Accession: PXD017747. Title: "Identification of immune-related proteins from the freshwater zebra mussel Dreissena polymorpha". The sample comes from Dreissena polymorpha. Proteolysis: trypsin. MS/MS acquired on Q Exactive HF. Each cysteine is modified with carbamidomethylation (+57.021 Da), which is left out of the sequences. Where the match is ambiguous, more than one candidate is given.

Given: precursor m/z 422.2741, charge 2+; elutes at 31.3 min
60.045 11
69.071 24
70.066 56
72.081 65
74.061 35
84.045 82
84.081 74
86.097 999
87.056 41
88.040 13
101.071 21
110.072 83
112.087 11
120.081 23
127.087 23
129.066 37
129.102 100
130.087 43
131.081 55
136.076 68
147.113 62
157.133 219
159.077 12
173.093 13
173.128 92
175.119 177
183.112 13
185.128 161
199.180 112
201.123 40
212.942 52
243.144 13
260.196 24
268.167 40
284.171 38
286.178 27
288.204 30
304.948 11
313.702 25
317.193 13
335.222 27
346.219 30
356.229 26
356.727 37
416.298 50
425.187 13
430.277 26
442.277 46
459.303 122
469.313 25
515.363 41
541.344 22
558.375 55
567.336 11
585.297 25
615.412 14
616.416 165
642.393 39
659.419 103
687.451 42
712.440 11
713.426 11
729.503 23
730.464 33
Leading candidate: IATVIK[Carbamyl]R [probable]
Mods: carbamylation on K6
Molecular formula: C37H70N12O10
Matched intensity: 60%
Cleavages seen: 6 of 6
Residues the ladder does not order: none
Fragment assignments:
175.119,y1
346.219,y2
459.303,y3
558.375,y4
659.419,y5
730.464,y6
185.128,b2
286.178,b3
335.222,b6 2+
442.277,y3-NH3
541.344,y4-NH3
642.393,y5-NH3
712.440,y6-H2O
713.426,y6-NH3
356.727,y6-H2O 2+
268.167,b3-H2O
157.133,a2
173.093,internal AT
173.128,internal TV-CO
183.112,internal TV-H2O
201.123,internal TV
72.081,immonium V
74.061,immonium T
86.097,immonium L/I
112.087,immonium R-NH3